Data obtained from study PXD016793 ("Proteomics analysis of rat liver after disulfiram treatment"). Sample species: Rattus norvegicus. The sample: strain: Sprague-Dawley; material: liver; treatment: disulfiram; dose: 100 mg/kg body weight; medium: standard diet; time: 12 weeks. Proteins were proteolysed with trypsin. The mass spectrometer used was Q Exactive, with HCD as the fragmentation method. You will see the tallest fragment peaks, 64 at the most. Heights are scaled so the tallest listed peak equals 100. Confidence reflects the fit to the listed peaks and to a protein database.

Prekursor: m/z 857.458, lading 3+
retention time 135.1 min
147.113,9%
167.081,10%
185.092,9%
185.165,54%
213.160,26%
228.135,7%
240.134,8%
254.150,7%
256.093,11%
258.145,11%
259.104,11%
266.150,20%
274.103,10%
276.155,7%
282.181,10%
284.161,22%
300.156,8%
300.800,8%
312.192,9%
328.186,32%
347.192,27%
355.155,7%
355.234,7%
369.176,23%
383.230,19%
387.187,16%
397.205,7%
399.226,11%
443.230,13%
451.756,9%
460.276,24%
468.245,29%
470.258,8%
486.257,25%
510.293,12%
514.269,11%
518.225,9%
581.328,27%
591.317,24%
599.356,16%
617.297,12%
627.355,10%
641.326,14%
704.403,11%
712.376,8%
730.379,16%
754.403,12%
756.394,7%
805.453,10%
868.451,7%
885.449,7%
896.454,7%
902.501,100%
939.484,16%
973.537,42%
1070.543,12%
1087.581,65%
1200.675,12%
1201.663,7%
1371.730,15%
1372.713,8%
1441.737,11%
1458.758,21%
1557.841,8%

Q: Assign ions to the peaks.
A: 147.113 -> y1; 167.081 -> internal PS-18; 185.092 -> internal PS; 185.165 -> a2; 213.160 -> b2; 228.135 -> internal NL; 256.093 -> internal DAS-18; 258.145 -> y2-18; 259.104 -> internal SGN; 266.150 -> internal PSV-18; 274.103 -> internal DAS; 276.155 -> y2; 284.161 -> internal PSV; 300.156 -> internal IDA; 312.192 -> internal PTI; 328.186 -> b3; 347.192 -> y3; 383.230 -> internal PSVV; 387.187 -> internal IDAS; 399.226 -> b4; 443.230 -> internal PTIM; 451.756 -> y8^2; 460.276 -> y4; 468.245 -> b5-18; 470.258 -> internal PSVVS; 486.257 -> b5; 581.328 -> b6-18; 591.317 -> y5; 627.355 -> internal PTIMIA; 704.403 -> y6; 712.376 -> b7-18; 730.379 -> b7; 805.453 -> y7; 896.454 -> b9-18; 902.501 -> y8; 973.537 -> y9; 1070.543 -> y10-17; 1087.581 -> y10; 1200.675 -> y11; 1371.730 -> y13; 1441.737 -> y14-17; 1458.758 -> y14; 1557.841 -> y15

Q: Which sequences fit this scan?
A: VIDASIMPSVVSGNLNAPTIMIAEK (99%)

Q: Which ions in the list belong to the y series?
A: y1, y2, y3, y4, y5, y6, y7, y8, y9, y10, y11, y13, y14 and y15.

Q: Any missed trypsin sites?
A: Zero.